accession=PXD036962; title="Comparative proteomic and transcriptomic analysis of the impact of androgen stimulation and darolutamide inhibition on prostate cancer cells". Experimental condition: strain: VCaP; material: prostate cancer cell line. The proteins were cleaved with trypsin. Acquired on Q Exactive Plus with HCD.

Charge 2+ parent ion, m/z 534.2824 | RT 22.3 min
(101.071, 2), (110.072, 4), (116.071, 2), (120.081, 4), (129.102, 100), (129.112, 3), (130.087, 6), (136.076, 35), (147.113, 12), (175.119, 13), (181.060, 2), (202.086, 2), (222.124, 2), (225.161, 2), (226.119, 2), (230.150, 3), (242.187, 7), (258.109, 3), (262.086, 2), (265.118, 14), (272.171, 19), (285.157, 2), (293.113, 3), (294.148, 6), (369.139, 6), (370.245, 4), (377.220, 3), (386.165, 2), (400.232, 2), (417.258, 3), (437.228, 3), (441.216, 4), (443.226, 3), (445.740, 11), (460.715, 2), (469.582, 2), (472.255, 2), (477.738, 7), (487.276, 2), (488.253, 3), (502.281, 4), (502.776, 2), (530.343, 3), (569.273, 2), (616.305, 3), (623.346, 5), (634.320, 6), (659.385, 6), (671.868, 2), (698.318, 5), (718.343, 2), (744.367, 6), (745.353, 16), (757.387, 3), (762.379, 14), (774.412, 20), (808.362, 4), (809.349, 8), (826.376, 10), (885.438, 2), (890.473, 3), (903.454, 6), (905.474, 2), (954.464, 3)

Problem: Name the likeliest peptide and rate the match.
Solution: IKQEQFM(ox)K (0.99)

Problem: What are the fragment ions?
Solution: 147.11 y1 | 294.15 y2 | 441.22 y3 | 569.27 y4 | 698.32 y5 | 826.38 y6 | 954.46 y7 | 477.74 y7(2+) | 242.19 b2 | 370.25 b3 | 774.41 b6 | 129.10 y1-H2O | 130.09 y1-NH3 | 230.15 y2-CH4SO | 377.22 y3-CH4SO | 634.32 y5-CH4SO | 762.38 y6-CH4SO | 808.36 y6-H2O | 809.35 y6-NH3 | 890.47 y7-CH4SO | 445.74 y7-CH4SO(2+) | 225.16 b2-NH3 | 757.39 b6-NH3 | 502.28 parent-CH4SO(2+) | 386.17 internal QEQ | 101.07 imm Q | 120.08 imm F